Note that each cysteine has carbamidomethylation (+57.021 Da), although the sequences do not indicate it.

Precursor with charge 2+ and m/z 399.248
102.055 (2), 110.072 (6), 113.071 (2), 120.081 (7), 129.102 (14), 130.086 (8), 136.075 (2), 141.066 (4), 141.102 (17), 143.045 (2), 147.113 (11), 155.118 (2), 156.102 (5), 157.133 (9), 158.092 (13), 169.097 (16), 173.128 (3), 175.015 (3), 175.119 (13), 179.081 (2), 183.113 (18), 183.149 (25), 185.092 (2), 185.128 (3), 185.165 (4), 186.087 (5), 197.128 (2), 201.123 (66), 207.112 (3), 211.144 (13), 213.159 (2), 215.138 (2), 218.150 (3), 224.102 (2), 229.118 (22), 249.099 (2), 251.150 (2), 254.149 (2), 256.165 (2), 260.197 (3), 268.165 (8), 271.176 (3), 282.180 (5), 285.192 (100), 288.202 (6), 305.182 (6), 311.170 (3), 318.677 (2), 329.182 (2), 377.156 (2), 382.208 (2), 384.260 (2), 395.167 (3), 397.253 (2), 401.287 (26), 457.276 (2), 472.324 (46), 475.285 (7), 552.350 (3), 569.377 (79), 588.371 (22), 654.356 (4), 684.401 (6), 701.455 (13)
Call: LDPALLR (50%); else IDPALLR (50%)
The I/L forms fit the peaks equally well.
Assigned peaks (top candidate): 285.192 (y5++), 569.377 (y5), 201.123 (a2), 472.324 (y4), 401.287 (y3), 229.118 (b2), 141.102 (internal PA-CO), 169.097 (internal PA), 175.119 (y1), 158.092 (y1-NH3), 157.133 (internal AL-CO), 684.401 (y6), 288.202 (y2), 282.180 (internal PAL), 552.350 (y5-NH3), 185.128 (internal AL), 271.176 (y2-NH3), 384.260 (y3-NH3)

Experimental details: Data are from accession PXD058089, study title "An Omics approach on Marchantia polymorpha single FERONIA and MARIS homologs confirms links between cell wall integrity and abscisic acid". Organism: Marchantia polymorpha. Sample details: run type: fraction series; material: thallus with rhizoids; pooled conditions: Tak-1, Tak-2, Mpfer-1, Mpmri-1; extract: strong cation exchange fractionation; fraction: SCX fraction 7. The peptides come from proteins digested with trypsin. For these measurements the instrument was Q Exactive Plus and fragmentation was done by HCD.